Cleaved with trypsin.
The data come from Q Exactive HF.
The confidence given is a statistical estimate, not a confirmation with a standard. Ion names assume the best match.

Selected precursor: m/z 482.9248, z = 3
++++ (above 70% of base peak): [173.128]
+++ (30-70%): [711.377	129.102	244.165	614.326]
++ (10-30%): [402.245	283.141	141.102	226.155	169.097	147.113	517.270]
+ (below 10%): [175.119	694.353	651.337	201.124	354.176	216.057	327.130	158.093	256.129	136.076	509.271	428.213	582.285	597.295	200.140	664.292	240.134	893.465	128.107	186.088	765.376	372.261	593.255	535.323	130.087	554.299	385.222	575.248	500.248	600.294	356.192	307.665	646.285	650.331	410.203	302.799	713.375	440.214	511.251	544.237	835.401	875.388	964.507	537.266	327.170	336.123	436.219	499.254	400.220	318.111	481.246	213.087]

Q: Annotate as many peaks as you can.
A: y1 at 147.113, y2 at 244.165, y3 at 372.261, y4 at 535.323, y6 at 765.376, y7 at 893.465, y8 at 964.507, b2 at 201.124, b6 at 554.299, y1-H2O at 129.102, y1-NH3 at 130.087, y2-H2O at 226.155, b6-NH3 at 537.266, a2 at 173.128, internal-PAN at 283.141, internal-PANA at 354.176, internal-ANAK at 385.222, internal-PANAKD at 597.295, imm(Y) at 136.076

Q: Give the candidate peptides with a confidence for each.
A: SLPANAKDDYKPK
Conf.: confident, 99%

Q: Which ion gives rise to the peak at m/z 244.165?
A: The peak at m/z 244.165 belongs to y2, i.e. the last 2 residues (PK), charge 1+.

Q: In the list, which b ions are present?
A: b2 and b6.